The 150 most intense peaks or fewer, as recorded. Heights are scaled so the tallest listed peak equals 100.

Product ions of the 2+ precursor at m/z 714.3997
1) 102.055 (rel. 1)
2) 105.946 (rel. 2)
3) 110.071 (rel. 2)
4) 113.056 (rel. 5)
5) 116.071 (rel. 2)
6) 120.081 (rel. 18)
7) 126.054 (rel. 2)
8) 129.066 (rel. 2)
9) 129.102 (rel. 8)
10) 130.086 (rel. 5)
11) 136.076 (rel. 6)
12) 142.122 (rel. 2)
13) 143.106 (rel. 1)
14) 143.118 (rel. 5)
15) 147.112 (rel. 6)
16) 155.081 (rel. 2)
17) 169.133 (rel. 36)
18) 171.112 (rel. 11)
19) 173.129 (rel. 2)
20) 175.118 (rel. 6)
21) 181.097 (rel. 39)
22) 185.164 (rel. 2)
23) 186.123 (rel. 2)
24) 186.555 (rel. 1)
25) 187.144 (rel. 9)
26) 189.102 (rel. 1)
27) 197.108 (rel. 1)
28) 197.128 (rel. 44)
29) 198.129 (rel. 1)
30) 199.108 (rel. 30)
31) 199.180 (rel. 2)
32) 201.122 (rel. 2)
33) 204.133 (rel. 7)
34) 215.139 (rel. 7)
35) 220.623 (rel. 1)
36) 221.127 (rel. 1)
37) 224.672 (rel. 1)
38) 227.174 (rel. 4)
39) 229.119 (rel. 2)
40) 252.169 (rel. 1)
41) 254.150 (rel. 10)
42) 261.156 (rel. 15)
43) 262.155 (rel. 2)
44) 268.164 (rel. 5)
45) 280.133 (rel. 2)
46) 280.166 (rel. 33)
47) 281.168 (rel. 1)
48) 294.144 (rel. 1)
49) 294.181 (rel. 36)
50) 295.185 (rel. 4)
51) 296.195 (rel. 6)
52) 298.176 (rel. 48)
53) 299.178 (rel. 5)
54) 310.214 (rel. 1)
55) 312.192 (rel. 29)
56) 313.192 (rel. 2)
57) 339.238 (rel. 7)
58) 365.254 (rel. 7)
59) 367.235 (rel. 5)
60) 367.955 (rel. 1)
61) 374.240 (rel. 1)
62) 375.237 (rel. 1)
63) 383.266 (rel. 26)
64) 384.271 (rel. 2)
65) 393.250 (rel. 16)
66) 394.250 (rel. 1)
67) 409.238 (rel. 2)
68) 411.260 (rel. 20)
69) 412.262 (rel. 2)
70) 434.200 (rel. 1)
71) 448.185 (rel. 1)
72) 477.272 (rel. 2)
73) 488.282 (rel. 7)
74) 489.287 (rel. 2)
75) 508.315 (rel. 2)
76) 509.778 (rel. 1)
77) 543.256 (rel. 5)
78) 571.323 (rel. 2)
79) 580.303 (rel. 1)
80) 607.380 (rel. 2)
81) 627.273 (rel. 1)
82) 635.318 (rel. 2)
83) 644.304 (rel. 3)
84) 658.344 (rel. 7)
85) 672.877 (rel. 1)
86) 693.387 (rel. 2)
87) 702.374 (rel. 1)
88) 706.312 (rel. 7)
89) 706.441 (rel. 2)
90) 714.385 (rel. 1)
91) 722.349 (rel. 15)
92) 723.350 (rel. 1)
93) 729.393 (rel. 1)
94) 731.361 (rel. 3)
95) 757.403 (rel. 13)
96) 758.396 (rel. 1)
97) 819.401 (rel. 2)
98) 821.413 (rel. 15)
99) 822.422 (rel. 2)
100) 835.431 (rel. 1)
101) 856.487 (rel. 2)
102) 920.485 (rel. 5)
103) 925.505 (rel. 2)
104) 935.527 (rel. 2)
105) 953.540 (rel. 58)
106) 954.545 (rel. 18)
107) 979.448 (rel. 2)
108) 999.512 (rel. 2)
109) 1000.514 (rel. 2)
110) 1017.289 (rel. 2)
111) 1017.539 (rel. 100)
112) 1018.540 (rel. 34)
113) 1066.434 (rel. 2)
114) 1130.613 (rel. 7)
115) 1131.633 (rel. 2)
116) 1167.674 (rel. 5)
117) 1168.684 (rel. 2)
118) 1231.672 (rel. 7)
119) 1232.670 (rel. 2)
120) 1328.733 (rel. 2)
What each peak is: 147.112 = y1+, 204.133 = y2+, 261.156 = y3+, 374.240 = y4+, 488.282 = y5+, 635.318 = y6+, 722.349 = y7+, 821.413 = y8+, 920.485 = y9+, 1017.539 = y10+, 1130.613 = y11+, 1231.672 = y12+, 1328.733 = y13+, 197.128 = b2+, 298.176 = b3+, 411.260 = b4+, 508.315 = b5+, 607.380 = b6+, 129.102 = y1-H2O+, 130.086 = y1-NH3+, 186.123 = y2-H2O+, 571.323 = y6-CH4SO+, 856.487 = y9-CH4SO+, 953.540 = y10-CH4SO+, 1000.514 = y10-NH3+, 1167.674 = y12-CH4SO+, 280.166 = b3-H2O+, 393.250 = b4-H2O+, 169.133 = a2+, 383.266 = a4+, 143.118 = internal IG-CO, 171.112 = internal IG, 181.097 = internal PT-H2O, 187.144 = internal TL-CO, 199.108 = internal PT, 215.139 = internal TL, 294.181 = internal PTL-H2O, 296.195 = internal PVV, 310.214 = internal LPV, 312.192 = internal PTL, 448.185 = internal VSM[Oxidation]N, 644.304 = internal PVVSM[Oxidation]N, 198.129 = b2+ isotope, 281.168 = b3-H2O+ isotope, 295.185 = internal PTL-H2O isotope, 299.178 = b3+ isotope, 313.192 = internal PTL isotope, 384.271 = a4+ isotope, 394.250 = b4-H2O+ isotope, 412.262 = b4+ isotope, 489.287 = y5+ isotope, 723.350 = y7+ isotope, 822.422 = y8+ isotope, 954.545 = y10-CH4SO+ isotope, 1018.540 = y10+ isotope, 1168.684 = y12-CH4SO+ isotope, 1232.670 = y12+ isotope
Top candidate: VPTLPVVSM[Oxidation]NIGGK [0.99]
Modified residues: oxidation on M9; Molecular formula: C63H110N16O19S; Mass error: -0.4 ppm; Matched intensity: 80%; Bond coverage: 13 of 13; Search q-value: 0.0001; From protein: Cathepsin D (CTSD, A0A674HIU5); Residues: 318-331; Taxon: Taeniopygia guttata; Observed mass: 1426.785 Da; Order taken from the database: none

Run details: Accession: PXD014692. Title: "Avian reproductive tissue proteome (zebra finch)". Biological source: Taeniopygia guttata. Peptides were produced with trypsin as the protease. Instrument: Q Exactive (fragmentation by HCD).